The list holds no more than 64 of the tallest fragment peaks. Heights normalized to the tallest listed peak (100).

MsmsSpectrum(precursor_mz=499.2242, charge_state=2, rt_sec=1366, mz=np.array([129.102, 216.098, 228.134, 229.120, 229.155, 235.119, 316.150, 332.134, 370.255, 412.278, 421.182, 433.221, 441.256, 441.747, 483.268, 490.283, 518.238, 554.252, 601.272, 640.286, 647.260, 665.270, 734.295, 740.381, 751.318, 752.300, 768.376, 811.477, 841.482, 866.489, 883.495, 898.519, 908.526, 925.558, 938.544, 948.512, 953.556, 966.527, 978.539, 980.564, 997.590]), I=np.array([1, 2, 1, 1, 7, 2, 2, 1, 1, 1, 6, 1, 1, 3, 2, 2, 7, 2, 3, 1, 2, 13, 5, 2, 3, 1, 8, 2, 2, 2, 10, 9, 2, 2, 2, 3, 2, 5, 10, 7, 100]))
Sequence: HPDAPM(+15.99)SQV
Estimated confidence: 0.99
Other contenders: none in contention
Elemental formula: C41H64N12O15S | Theoretical neutral mass: 996.4335 Da | Explained intensity: 18% | Backbone bonds with an ion: 5 of 8 | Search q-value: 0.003 | Neutral mass: 996.434 Da | Residues the ladder does not order: H1-P2, D3-A4, Q8-V9
Fragment assignments: 228.13 is y2-H2O; 229.12 is y2-NH3; 235.12 is b2; 316.15 is y3-NH3; 332.13 is b3-H2O; 421.18 is b4; 518.24 is b5; 601.27 is b6-CH4SO; 647.26 is b6-H2O; 665.27 is b6; 734.30 is b7-H2O; 752.30 is b7

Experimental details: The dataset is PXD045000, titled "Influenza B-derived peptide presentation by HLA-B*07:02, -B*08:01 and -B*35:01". The sample under study is from Homo sapiens. Sample conditions: strain: C1R.B*07:02; material: B-lymphoblastoid cells; genotype: transfected with HLA-B*07:02; treatment: uninfected; extract: HLA class I peptides immunopurified with W6/32 antibody; fraction: pool 9. The peptides were analyzed without enzymatic digestion. The data come from Q Exactive.